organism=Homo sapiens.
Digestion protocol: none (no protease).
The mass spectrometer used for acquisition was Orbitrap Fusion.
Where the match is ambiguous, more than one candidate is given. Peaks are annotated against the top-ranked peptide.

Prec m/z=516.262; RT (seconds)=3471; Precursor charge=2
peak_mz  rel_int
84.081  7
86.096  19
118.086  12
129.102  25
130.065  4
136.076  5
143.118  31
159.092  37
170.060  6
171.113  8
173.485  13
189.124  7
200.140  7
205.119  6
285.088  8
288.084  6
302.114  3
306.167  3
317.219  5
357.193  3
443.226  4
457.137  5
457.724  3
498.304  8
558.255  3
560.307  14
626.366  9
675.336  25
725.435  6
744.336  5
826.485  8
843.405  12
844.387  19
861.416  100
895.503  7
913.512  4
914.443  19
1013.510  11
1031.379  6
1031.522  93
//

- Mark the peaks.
  118.09: y1+; 189.12: y2+; 317.22: y3+; 560.31: y6+; 675.34: y7+; 861.42: y8+; 171.11: b2+; 357.19: b3+; 843.41: b8+; 914.44: b9+; 457.72: b9++; 844.39: y8-NH3+; 143.12: a2+; 1031.52: p+; 200.14: internal AK; 288.08: internal DGD; 302.11: internal WD; 84.08: imm K-NH3; 86.10: imm L/I; 159.09: imm W

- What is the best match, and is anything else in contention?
  1) GIWDGDAKAV (0.99)